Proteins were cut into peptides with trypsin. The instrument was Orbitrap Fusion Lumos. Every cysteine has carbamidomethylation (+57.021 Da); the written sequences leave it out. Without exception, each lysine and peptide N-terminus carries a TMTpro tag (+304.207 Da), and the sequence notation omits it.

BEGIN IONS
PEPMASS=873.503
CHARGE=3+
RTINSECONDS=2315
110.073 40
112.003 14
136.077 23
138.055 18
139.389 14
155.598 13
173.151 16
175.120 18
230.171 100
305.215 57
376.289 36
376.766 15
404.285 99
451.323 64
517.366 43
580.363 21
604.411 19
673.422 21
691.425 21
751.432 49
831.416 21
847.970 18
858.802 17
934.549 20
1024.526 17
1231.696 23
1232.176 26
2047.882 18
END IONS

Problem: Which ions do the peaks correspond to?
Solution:
mz,ion
404.285,b_1
451.323,y_1
305.215,intact tag
751.432,y_4
517.366,b_2
376.289,a_1
580.363,y_2
673.422,b_4-H2O
691.425,b_4
934.549,b_12²⁺
604.411,b_3
1024.526,y_7

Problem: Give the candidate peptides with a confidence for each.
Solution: VISSIEQKTSADGNEK
Probability correct: 0.99

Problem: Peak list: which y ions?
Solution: y1, y2, y4 and y7.